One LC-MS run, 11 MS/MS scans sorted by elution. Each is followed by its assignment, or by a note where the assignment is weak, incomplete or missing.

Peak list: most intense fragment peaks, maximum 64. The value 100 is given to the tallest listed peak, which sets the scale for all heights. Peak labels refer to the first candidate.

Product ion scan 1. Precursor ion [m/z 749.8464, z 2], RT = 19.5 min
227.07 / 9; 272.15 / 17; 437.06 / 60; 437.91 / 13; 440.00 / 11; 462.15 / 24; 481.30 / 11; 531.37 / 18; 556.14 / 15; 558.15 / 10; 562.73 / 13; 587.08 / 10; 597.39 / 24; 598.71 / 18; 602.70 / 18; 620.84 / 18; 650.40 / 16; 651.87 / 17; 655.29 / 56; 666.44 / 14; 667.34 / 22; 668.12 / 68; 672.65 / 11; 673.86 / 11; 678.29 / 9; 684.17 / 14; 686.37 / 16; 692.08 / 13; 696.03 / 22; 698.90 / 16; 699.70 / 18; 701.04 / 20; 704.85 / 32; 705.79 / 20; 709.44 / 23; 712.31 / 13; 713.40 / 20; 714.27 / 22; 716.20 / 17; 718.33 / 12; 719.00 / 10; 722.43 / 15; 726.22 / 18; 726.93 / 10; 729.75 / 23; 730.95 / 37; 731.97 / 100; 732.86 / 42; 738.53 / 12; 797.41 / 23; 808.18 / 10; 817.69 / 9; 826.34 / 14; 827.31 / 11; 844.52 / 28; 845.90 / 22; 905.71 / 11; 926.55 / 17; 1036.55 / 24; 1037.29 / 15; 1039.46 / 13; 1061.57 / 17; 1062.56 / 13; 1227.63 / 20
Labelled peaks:
mz,ion
272.15,y2
655.29,y6
726.22,y7
797.41,y8
1039.46,y12
844.52,b11
1227.63,b15
709.44,y7-NH3
556.14,b7-H2O
826.34,b11-H2O
Assignment: EATASGGGAAAGPNDPR
Confidence: 0.90
Monoisotopic mass: 1497.6808 Da; Explained intensity: 17%

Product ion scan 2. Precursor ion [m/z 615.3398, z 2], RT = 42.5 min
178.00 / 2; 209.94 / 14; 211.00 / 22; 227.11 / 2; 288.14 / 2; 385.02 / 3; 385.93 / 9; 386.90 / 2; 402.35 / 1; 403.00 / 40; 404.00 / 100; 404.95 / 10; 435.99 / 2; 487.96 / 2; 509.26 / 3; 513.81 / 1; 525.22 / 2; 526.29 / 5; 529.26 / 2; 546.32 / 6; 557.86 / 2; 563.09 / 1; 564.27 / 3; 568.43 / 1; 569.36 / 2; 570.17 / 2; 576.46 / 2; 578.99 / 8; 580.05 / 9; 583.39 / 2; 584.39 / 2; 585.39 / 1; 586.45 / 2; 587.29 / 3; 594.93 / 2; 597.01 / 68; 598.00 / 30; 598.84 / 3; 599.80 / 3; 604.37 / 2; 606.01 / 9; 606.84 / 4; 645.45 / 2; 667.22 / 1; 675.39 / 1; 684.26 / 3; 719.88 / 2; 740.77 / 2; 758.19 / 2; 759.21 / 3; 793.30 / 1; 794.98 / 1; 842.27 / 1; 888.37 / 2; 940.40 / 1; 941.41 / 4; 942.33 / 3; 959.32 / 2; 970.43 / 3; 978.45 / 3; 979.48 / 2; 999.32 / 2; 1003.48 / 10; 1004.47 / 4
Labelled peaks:
mz,ion
546.32,y5
645.45,y6
888.37,y8
1003.48,y9
684.26,b6
970.43,b9
529.26,y5-NH3
606.01,precursor-H2O^2+
1004.47,y9 13C
Assignment: LIDENVSAQLK
Confidence: 0.90
Monoisotopic mass: 1228.6663 Da; Explained intensity: 9%

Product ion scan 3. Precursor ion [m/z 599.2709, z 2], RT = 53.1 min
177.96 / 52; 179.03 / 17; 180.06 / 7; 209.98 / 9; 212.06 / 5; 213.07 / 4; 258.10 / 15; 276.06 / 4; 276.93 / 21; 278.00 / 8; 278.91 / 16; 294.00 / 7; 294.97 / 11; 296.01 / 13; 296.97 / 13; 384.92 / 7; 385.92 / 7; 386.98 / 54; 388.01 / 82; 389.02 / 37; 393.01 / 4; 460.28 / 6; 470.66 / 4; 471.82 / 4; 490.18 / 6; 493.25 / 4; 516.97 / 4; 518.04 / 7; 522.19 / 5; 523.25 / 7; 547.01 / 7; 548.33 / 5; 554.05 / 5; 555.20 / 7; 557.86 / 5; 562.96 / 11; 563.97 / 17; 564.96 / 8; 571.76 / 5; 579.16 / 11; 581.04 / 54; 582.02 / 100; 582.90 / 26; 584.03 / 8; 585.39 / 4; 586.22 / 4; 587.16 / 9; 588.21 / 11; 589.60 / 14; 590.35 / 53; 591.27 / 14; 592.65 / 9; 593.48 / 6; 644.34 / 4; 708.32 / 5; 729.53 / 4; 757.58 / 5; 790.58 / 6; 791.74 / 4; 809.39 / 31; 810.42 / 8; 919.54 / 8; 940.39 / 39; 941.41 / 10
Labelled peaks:
mz,ion
393.01,y3
522.19,y4
708.32,y6
809.39,y7
940.39,y8
470.66,y8^2+
563.97,y9^2+
258.10,b2
490.18,b4
587.16,b5-H2O
590.35,precursor-H2O^2+
810.42,y7 13C
941.41,y8 13C
Assignment: AWMTDAEFAR
Confidence: 0.99
Monoisotopic mass: 1196.5284 Da; Explained intensity: 22%

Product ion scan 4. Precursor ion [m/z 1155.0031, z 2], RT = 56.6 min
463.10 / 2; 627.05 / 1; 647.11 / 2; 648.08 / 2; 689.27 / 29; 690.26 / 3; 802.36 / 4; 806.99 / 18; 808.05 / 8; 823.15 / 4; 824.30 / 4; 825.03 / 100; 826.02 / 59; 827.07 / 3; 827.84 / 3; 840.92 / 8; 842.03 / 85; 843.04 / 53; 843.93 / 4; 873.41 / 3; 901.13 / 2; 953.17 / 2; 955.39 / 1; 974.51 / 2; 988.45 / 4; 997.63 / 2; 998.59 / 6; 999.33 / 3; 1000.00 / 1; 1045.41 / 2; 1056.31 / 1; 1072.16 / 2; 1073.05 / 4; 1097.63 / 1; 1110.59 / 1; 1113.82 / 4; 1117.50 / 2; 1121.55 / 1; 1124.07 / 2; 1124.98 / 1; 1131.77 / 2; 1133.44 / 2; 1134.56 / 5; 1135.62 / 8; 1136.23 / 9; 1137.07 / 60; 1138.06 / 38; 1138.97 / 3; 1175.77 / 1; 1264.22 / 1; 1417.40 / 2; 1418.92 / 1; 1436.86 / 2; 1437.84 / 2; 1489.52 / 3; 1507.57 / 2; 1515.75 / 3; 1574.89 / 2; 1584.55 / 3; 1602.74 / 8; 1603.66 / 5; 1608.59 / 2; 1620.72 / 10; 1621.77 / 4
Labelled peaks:
mz,ion
689.27,y6
802.36,y7
1045.41,y10
1608.59,y15
1135.62,b12
1620.72,b17
1117.50,b12-H2O
1489.52,b16-H2O
1602.74,b17-H2O
690.26,y6 13C
1603.66,b17-H2O 13C
1621.77,b17 13C
Assignment: SLAATAADGDDFEGDALPEGAC[+57.0215]R
Confidence: 0.90
Monoisotopic mass: 2307.9914 Da; Explained intensity: 13%

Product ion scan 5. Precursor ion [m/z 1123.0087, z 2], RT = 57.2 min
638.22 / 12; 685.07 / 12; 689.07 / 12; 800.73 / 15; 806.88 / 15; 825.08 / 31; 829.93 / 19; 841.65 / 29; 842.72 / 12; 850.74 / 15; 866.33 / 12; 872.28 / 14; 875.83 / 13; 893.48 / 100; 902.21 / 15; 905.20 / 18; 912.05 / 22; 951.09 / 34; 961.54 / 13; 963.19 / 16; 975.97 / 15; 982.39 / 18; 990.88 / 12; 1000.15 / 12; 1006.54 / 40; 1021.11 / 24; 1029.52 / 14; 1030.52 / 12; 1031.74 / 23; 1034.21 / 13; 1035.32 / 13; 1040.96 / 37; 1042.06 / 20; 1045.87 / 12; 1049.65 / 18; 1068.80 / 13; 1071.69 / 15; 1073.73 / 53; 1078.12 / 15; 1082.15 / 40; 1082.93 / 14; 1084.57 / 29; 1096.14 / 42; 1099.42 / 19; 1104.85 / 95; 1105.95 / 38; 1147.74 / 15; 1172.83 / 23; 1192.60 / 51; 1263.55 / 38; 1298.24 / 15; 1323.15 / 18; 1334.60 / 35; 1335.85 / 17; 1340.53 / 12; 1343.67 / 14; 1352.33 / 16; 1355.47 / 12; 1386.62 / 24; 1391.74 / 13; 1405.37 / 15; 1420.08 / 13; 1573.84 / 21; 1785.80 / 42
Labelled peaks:
mz,ion
1006.54,y10
1192.60,y12
1263.55,y13
1334.60,y14
1573.84,y17
1785.80,y19
893.48,y19^2+
951.09,y20^2+
982.39,b11
1340.53,b15
Assignment: DASADPDPAAAAADTTSLADAEAK
Confidence: 0.90
Monoisotopic mass: 2244.0030 Da; Explained intensity: 26%

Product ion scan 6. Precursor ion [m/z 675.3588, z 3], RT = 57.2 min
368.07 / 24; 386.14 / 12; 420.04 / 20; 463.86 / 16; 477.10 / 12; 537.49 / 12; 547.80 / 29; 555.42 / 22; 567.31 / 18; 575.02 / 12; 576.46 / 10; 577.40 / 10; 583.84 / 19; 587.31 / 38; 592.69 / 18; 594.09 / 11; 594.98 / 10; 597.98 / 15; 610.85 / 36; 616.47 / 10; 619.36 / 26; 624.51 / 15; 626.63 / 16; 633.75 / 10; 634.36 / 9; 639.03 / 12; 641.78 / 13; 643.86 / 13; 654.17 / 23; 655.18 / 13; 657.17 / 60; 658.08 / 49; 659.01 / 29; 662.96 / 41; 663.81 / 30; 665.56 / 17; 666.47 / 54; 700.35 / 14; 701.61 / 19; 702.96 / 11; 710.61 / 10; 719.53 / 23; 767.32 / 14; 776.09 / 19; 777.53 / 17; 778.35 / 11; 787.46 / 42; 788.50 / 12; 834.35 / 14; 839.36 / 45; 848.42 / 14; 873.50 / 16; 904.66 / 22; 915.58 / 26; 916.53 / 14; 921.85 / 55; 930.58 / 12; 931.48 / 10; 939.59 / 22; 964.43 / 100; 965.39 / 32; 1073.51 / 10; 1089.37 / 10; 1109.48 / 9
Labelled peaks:
mz,ion
587.31,y5
700.35,y6
787.46,y7
915.58,y9
904.66,y17^2+
1109.48,b10
555.42,b10^2+
583.84,b11^2+
619.36,b12^2+
662.96,b13^2+
719.53,b14^2+
776.09,b15^2+
939.59,b18^2+
848.42,b8-H2O or y16^2+
788.50,y7 13C
916.53,y9 13C
Assignment: SELTHQGLNEGASLIEVVK
Confidence: 0.99
Monoisotopic mass: 2023.0586 Da; Explained intensity: 26%

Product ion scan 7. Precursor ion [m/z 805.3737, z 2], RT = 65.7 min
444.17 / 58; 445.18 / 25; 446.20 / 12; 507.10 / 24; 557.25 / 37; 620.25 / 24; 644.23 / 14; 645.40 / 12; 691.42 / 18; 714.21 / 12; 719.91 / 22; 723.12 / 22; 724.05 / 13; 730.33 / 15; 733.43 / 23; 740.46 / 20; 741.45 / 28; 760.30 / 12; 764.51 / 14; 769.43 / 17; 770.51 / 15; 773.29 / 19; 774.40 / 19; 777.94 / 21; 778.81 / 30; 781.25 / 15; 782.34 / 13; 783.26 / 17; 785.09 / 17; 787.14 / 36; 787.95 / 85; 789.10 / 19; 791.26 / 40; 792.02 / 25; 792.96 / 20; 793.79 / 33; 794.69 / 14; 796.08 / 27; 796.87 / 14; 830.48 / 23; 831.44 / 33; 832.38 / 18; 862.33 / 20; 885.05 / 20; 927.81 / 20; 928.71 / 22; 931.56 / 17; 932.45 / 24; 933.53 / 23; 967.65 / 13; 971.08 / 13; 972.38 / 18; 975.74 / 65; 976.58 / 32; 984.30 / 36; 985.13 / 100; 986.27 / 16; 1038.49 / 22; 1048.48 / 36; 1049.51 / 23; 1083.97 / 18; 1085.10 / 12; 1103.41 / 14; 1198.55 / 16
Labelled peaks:
mz,ion
507.10,y4
620.25,y5
733.43,y6
862.33,y7
1048.48,y8
1103.41,b9
730.33,b6-H2O
972.38,b8-H2O
1049.51,y8 13C
Assignment: ETTTEWELLNDMK
Confidence: 0.90
Monoisotopic mass: 1608.7341 Da; Explained intensity: 13%

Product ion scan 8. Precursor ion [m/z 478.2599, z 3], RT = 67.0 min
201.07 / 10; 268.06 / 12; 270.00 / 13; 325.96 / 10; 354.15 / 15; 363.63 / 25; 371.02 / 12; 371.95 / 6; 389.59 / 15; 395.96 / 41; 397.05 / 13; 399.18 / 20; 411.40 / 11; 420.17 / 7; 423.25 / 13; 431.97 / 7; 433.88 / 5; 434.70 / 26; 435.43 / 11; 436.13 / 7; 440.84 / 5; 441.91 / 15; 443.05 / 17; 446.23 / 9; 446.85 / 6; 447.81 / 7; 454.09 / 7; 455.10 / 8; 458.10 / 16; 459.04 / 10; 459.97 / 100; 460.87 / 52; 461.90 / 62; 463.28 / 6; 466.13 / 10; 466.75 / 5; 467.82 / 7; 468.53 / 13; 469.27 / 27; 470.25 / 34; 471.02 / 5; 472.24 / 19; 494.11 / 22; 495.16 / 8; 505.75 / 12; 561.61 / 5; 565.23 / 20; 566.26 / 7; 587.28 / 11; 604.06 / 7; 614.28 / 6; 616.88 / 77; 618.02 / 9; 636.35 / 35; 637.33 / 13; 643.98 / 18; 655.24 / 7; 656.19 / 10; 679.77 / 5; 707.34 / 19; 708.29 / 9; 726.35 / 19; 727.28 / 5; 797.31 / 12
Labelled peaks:
mz,ion
423.25,y3
565.23,y5
636.35,y6
707.34,y7
354.15,y7^2+
389.59,y8^2+
616.88,y12^2+
201.07,b2
655.24,b6
726.35,b7
363.63,b7^2+
797.31,b8
434.70,b9^2+
470.25,b10^2+
505.75,b11^2+
587.28,b12^2+
643.98,b13^2+
399.18,b8^2+ or a4
472.24,precursor-H2O^3+
566.26,y5 13C
708.29,y7 13C
727.28,b7 13C
Assignment: VTPEEVAAAAAYLK
Confidence: 0.99
Monoisotopic mass: 1431.7609 Da; Explained intensity: 41%

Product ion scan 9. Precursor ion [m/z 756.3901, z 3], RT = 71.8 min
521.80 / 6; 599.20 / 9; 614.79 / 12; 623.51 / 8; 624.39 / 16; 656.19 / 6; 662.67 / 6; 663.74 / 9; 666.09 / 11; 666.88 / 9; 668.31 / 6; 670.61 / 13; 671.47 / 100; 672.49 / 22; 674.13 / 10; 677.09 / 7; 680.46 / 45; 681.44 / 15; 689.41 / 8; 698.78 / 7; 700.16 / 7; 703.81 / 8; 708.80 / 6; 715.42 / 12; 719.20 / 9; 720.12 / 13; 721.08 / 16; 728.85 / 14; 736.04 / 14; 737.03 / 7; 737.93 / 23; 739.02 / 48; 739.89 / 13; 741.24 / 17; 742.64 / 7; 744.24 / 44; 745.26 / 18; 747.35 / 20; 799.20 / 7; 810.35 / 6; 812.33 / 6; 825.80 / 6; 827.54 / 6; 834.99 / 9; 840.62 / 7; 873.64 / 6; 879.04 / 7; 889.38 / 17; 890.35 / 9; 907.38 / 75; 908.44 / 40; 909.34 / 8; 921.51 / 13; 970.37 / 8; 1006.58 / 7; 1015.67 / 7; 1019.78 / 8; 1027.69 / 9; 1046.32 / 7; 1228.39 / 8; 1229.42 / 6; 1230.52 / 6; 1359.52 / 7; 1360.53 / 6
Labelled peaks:
mz,ion
741.24,y7
812.33,y8
921.51,y19^2+
1027.69,y21^2+
624.39,b6
671.47,b14^2+
728.85,b15^2+
834.99,b18^2+
599.20,y5 or y12^2+
907.38,b10-NH3 or y9-H2O
Assignment: NVVLPTGGDAM[+15.9949]IASLAAAPEPEK
Confidence: 0.60
Next best: NVVLPTGGDAM[+15.9949]IASIAAAPEPEK (prob. 0.30)
The sequence fits with Ile and with Leu.

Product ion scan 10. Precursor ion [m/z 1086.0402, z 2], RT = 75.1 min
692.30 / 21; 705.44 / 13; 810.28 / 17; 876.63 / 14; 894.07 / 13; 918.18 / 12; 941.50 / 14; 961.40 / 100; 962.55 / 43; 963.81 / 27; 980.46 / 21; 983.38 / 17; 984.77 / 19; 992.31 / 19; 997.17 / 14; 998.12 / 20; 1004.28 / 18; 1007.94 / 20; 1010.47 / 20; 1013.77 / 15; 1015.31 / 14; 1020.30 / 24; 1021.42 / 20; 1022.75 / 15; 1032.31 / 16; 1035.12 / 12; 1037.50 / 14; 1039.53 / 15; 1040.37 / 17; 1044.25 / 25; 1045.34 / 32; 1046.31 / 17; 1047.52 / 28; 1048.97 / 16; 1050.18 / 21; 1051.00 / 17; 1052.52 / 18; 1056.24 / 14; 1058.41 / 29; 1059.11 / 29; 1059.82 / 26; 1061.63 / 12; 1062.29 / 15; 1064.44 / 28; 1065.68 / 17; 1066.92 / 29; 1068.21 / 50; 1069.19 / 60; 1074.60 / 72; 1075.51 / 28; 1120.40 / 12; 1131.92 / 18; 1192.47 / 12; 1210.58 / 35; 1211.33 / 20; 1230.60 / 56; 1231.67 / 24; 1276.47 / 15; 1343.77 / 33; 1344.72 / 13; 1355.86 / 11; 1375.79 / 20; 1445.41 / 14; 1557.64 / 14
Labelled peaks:
mz,ion
692.30,y6
961.40,y9
1074.60,y10
1230.60,y12
1343.77,y13
941.50,b8
1210.58,b11
810.28,b7-H2O
980.46,b9-H2O
1192.47,b11-H2O
962.55,y9 13C
1075.51,y10 13C
1231.67,y12 13C
1344.72,y13 13C
Assignment: ETGYYDVLGVIPTASESEIK
Confidence: 0.90
Monoisotopic mass: 2170.0681 Da; Explained intensity: 33%

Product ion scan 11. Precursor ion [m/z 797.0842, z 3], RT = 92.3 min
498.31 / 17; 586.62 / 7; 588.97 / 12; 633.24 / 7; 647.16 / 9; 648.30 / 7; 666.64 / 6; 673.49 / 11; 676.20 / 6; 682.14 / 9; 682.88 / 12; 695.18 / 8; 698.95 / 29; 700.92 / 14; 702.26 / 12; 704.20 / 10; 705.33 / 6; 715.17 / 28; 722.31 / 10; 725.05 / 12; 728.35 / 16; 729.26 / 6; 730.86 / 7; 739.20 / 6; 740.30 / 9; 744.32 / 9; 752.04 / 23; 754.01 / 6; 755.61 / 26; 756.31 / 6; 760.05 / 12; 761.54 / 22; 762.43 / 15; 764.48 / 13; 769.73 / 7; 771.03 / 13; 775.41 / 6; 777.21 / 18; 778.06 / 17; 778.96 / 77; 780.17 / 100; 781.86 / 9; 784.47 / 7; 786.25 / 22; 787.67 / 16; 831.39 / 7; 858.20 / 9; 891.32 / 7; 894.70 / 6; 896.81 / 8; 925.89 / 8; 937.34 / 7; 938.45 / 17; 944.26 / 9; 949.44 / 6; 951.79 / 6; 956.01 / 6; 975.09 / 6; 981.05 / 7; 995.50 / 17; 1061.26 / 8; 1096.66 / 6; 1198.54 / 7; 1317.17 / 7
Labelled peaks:
mz,ion
728.35,y6
995.50,y9
780.17,y14^2+
702.26,b7
944.26,b9
781.86,b15^2+
771.03,y14-H2O^2+
729.26,y6 13C
Assignment: DLSSLADELTLHVPAVPDPFPR
Confidence: 0.90
Monoisotopic mass: 2388.2325 Da; Explained intensity: 21%

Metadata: Protein cleavage by trypsin. These are CID spectra. Fragment m/z values are accurate only to about 0.5.